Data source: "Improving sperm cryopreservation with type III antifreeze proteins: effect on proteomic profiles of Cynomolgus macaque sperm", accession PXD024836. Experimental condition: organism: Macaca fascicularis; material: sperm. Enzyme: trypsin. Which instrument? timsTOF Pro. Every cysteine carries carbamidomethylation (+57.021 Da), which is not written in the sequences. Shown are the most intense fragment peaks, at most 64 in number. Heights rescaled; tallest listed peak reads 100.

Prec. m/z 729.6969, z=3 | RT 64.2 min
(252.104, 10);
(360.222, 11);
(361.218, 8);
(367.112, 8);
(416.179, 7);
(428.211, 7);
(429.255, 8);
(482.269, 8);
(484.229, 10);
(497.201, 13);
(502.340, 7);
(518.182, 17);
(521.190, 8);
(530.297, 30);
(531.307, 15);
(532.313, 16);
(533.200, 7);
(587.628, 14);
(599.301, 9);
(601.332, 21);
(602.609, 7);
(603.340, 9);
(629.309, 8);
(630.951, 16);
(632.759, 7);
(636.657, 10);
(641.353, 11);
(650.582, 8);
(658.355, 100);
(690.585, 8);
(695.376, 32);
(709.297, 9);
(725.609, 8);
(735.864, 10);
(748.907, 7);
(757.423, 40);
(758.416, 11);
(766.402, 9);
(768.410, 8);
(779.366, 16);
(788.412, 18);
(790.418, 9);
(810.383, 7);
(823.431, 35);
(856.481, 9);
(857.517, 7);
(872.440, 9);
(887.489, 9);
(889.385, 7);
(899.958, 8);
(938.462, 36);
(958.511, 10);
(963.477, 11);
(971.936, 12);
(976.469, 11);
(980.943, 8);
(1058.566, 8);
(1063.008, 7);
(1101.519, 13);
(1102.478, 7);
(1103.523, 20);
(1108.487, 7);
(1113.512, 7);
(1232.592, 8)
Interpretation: VFLLGEEVAQYDGAYK(+43.01)VSR (probable, 90%)
Mods: carbamylation on K16 | Formula: C99H151N25O31 | Calculated mass: 2186.1008 Da | Mass error: -14.6 ppm | Share of listed intensity explained: 27% | Bond coverage: 12 of 18 | Precursor neutral mass: 2186.069 Da
Explained peaks:
(252.104, 10) ?;
(360.222, 11) b3;
(361.218, 8) y3;
(367.112, 8) ?;
(416.179, 7) ?;
(428.211, 7) internal EVAQ;
(429.255, 8) ?;
(482.269, 8) ?;
(484.229, 10) ?;
(497.201, 13) ?;
(502.340, 7) ?;
(518.182, 17) ?;
(521.190, 8) ?;
(530.297, 30) ?;
(531.307, 15) ?;
(532.313, 16) y4;
(533.200, 7) ?;
(587.628, 14) ?;
(599.301, 9) ?;
(601.332, 21) ?;
(602.609, 7) ?;
(603.340, 9) ?;
(629.309, 8) ?;
(630.951, 16) ?;
(632.759, 7) ?;
(636.657, 10) ?;
(641.353, 11) b6-H2O;
(650.582, 8) ?;
(658.355, 100) ?;
(690.585, 8) ?;
(695.376, 32) y5;
(709.297, 9) ?;
(725.609, 8) ?;
(735.864, 10) ?;
(748.907, 7) ?;
(757.423, 40) ?;
(758.416, 11) ?;
(766.402, 9) y6;
(768.410, 8) ?;
(779.366, 16) ?;
(788.412, 18) b7;
(790.418, 9) ?;
(810.383, 7) ?;
(823.431, 35) y7;
(856.481, 9) ?;
(857.517, 7) ?;
(872.440, 9) ?;
(887.489, 9) b8;
(889.385, 7) ?;
(899.958, 8) ?;
(938.462, 36) y8;
(958.511, 10) b9;
(963.477, 11) b17++;
(971.936, 12) ?;
(976.469, 11) ?;
(980.943, 8) ?;
(1058.566, 8) ?;
(1063.008, 7) ?;
(1101.519, 13) y9;
(1102.478, 7) ?;
(1103.523, 20) ?;
(1108.487, 7) ?;
(1113.512, 7) ?;
(1232.592, 8) b11-NH3